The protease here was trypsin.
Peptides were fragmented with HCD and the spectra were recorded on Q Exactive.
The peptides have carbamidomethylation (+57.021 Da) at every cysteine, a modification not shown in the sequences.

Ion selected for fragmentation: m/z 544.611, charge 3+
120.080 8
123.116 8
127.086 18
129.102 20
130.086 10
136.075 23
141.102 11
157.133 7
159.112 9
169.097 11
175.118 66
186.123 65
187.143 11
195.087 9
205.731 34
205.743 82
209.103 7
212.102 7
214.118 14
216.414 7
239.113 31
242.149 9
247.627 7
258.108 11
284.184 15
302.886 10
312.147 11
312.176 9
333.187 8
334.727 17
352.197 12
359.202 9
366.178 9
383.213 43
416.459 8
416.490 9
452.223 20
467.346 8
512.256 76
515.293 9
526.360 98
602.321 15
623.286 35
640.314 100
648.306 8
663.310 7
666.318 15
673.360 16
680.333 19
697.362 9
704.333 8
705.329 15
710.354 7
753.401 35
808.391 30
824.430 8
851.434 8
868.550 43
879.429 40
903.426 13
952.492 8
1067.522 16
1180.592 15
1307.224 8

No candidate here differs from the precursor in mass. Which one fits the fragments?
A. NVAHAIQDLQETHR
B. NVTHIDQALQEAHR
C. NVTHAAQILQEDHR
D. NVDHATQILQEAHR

Final answer: B, NVTHIDQALQEAHR.

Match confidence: 0.99
Matched peaks:
y1: 175.118
a2: 186.123
internal-AH: 209.103
b2: 214.118
internal-TH: 239.113
internal-LQ: 242.149
y4-H2O++: 247.627
internal-QE: 258.108
y5-NH3++: 312.147
y2: 312.176
internal-THI: 352.197
internal-HID: 366.178
y3: 383.213
b4: 452.223
y4: 512.256
y5-NH3: 623.286
y5: 640.314
b6-NH3: 663.310
b6: 680.333
y6: 753.401
b7: 808.391
y7: 824.430
a8: 851.434
b8: 879.429
y8: 952.492
y9: 1067.522
y10: 1180.592